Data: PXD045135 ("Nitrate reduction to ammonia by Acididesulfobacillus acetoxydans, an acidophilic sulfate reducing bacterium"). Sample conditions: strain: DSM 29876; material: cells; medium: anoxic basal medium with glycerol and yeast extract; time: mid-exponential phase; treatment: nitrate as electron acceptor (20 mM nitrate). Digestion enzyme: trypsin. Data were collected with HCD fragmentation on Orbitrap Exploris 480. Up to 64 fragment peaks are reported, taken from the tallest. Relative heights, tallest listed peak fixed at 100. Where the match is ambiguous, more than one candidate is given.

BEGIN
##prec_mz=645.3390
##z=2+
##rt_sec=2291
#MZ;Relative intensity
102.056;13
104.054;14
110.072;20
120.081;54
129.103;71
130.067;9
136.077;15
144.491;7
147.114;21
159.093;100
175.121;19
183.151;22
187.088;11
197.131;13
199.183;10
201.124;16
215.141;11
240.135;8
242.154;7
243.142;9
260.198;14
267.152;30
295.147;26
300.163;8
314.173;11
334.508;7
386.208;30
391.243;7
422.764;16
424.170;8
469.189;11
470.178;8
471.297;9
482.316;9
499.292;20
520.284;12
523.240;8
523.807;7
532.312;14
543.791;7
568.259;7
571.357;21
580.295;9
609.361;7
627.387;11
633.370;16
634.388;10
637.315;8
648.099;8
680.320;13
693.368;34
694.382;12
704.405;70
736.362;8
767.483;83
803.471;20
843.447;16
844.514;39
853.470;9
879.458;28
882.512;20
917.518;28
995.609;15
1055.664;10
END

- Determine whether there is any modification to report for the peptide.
  No.

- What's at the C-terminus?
  Lysine, K.

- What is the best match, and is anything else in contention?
  EGWNVALEMLK
Estimated confidence: 0.99

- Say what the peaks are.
  159.093,imm. W
129.103,y1-H2O
704.405,y6
917.518,y8
147.114,y1
803.471,y7
633.370,y5
104.054,imm. M
260.198,y2
102.056,a1
520.284,y4
469.189,b4-H2O
314.173,internal ALE
543.791,y9-NH3++
391.243,y3
568.259,b5-H2O

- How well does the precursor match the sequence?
  By calculation the m/z is 645.3316, which means an error of +11.5 ppm.

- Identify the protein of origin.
  ABC transporter (DEACI_2836, A0A8S0VXQ4), residues 128 to 138.

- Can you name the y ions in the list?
  y1, y2, y3, y4, y5, y6, y7 and y8.

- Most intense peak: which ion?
  Identity of m/z 159.093: imm. W - the immonium ion of tryptophan.